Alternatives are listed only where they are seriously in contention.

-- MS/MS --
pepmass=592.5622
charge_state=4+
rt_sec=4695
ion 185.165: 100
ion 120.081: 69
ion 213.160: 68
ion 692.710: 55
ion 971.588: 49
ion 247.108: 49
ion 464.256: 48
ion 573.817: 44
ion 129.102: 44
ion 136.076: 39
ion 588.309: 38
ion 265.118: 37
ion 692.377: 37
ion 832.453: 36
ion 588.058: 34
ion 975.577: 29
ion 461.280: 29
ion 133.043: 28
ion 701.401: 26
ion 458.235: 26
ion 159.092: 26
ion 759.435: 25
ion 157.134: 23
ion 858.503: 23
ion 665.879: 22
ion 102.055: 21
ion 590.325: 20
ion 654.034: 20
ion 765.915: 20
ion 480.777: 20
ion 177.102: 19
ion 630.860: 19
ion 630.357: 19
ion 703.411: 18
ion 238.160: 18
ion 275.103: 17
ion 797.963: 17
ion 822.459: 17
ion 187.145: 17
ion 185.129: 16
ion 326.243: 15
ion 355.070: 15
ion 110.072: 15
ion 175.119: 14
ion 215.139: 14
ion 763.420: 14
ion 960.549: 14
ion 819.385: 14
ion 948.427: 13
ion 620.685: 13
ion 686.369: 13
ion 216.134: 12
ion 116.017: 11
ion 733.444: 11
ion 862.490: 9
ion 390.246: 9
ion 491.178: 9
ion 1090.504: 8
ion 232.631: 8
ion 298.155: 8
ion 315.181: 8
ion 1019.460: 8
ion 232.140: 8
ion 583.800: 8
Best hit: EYDTSKIEAAIWKEIEASKR (prob. 0.99)
Modifications: none
Calculated monoisotopic mass: 2366.2118 Da
Mass error: +3.3 ppm
Intensity explained: 49%
Bonds covered: 15 of 19
Source protein: Large ribosomal subunit protein bL19m (MRPL19, P49406)
Protein positions: 272-291
Residues whose order the peaks leave open: E1-Y2, T4-K6, S18-K19
Peaks accounted for:
y(1): 175.119
y(3): 390.246
y(4): 461.280
y(5): 590.325
y(6): 703.411
y(7): 832.453
y(8): 960.549
y(8)++: 480.777
y(9)++: 573.817
y(10)++: 630.357
y(11)++: 665.879
y(12)++: 701.401
y(13)++: 765.915
y(14)++: 822.459
y(17)+++: 654.034
y(18)+++: 692.377
b(2)-H2O: 275.103
b(4)-H2O: 491.178
b(7)-H2O: 819.385
b(8)-H2O: 948.427
b(9)-H2O: 1019.460
b(10)-H2O: 1090.504
a(1): 102.055
a(2): 265.118
precursor-H2O++++: 588.058
precursor-NH3++++: 588.309
int. AI-CO: 157.134
int. AI: 185.129
int. SK: 216.134
int. WK: 315.181
immonium Y: 136.076
immonium W: 159.092
y(10)++ M+1: 630.860
y(18)+++ M+1: 692.710

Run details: The sample is from Homo sapiens. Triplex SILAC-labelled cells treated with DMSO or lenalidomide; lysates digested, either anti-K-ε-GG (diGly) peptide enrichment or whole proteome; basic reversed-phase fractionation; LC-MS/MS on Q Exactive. The sample: extract: whole proteome; method: triplex SILAC (light/medium/heavy), basic reversed-phase fractionation, Q Exactive; silac mix: light DMSO, medium lenalidomide 1 uM, heavy lenalidomide 10 uM; fraction: 11. Peptides were produced with trypsin as the protease. The fragments were produced by HCD.